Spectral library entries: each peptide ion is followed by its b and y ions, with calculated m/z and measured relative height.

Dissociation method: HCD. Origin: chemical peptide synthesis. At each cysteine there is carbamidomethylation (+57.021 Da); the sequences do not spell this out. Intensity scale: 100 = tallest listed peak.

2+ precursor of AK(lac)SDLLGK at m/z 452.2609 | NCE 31
832.477 <12> (y7) | 700.388 <1> (b6) | 632.361 <100> (y6) | 587.304 <3> (b5) | 545.329 <8> (y5) |
474.219 <5> (b4) | 430.302 <11> (y4) | 416.742 <24> (y7^2) | 359.193 <6> (b3) | 317.218 <17> (y3) |
294.155 <1> (b5^2) | 273.168 <3> (y5^2) | 272.160 <36> (b2) | 204.134 <53> (y2) | 147.113 <14> (y1)

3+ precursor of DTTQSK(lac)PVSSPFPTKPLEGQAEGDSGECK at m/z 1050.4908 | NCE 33
1209.068 <44> (y23^2) | 752.288 <69> (y7) | 217.082 <100> (b2) | 147.113 <88> (y1)

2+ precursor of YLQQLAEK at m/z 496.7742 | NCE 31
846.436 <1> (b7) | 829.478 <48> (y7) | 717.393 <35> (b6) | 716.394 <100> (y6) | 646.356 <14> (b5) |
588.335 <36> (y5) | 533.272 <7> (b4) | 460.277 <34> (y4) | 415.243 <5> (y7^2) | 405.213 <10> (b3) |
358.701 <3> (y6^2) | 347.193 <32> (y3) | 277.155 <33> (b2) | 276.155 <20> (y2) | 147.113 <45> (y1)

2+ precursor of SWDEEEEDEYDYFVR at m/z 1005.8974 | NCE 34
1737.676 <12> (y13) | 1364.564 <28> (y10) | 1235.521 <33> (y9) | 1106.479 <33> (y8) | 991.452 <37> (y7) |
862.409 <33> (y6) | 699.346 <20> (y5) | 584.319 <71> (y4) | 421.256 <30> (y3) | 389.146 <41> (b3) |
274.187 <21> (y2) | 274.119 <78> (b2) | 175.119 <100> (y1)

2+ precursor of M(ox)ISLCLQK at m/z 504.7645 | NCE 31
862.416 <1> (b7) | 861.486 <2> (y7) | 461.243 <4> (b4) | 388.255 <28> (y3) | 374.705 <1> (y6^2) |
348.159 <25> (b3) | 275.171 <33> (y2) | 274.647 <12> (y4^2) | 261.127 <57> (b2) | 147.113 <100> (y1)